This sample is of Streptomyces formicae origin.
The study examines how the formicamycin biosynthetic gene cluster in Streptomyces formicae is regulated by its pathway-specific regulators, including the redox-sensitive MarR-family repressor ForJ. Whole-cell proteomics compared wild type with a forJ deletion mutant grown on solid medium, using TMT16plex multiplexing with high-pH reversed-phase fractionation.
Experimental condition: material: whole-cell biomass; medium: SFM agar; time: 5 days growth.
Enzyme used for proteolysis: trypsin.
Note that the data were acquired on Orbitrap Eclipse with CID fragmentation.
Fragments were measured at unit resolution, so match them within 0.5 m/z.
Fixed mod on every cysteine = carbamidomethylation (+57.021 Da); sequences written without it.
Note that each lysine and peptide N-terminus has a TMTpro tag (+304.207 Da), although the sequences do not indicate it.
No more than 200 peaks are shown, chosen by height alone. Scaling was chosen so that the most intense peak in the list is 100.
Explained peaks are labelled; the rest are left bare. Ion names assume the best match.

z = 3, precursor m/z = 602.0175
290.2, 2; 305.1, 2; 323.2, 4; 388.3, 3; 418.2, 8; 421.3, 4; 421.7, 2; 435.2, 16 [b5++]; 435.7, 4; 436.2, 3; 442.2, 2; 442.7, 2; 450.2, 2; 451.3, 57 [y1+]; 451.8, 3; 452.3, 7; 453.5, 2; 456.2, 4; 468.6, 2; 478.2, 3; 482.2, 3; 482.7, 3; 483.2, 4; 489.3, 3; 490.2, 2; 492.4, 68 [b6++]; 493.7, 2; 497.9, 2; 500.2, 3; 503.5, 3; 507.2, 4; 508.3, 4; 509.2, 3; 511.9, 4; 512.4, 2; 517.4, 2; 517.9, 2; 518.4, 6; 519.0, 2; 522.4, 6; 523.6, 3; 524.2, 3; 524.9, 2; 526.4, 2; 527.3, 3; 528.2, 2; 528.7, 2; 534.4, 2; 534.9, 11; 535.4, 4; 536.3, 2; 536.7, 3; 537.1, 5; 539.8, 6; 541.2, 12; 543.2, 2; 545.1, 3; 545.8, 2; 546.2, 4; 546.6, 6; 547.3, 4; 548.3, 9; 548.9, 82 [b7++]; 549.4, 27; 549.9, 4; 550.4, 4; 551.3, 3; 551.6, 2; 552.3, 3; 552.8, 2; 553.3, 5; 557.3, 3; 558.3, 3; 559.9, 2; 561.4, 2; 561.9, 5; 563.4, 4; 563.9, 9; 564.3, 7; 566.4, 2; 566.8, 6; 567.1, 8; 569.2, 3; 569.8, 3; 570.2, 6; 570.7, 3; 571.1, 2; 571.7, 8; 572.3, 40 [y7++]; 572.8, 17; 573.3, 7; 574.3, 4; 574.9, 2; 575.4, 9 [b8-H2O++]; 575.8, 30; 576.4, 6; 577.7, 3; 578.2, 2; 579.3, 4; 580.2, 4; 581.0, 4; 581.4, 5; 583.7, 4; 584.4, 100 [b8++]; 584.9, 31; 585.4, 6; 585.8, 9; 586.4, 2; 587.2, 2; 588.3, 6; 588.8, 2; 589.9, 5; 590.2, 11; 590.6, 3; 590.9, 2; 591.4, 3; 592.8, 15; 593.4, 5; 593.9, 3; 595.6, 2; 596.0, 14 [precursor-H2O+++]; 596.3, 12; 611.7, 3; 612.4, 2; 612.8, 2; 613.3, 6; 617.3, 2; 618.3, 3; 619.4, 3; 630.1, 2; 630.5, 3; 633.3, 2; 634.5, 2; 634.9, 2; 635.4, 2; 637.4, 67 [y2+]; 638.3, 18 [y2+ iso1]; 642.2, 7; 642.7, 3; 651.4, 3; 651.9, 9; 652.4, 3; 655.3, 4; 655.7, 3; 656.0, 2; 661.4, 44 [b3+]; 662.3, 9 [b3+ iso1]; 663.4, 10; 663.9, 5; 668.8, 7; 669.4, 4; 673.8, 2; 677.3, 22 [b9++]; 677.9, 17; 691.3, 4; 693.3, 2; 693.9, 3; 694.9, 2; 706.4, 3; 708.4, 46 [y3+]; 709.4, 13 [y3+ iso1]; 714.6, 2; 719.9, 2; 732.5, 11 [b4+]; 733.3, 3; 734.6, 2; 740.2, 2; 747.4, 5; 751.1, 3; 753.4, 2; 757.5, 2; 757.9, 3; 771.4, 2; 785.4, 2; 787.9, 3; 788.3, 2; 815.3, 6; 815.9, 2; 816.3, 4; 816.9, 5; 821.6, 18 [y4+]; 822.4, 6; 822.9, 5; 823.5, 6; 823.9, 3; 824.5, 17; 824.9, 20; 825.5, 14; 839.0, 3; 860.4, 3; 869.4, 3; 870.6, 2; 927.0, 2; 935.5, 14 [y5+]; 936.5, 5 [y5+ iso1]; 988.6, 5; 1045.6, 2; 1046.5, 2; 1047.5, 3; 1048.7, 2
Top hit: IQDAHNLAWK, probability 0.99
PTMs: only the fixed ones
Calculated mass: 1803.0288 Da
Precursor error: +1.0 ppm
Cleavages seen: 7 of 9
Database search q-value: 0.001
Neutral mass: 1803.031 Da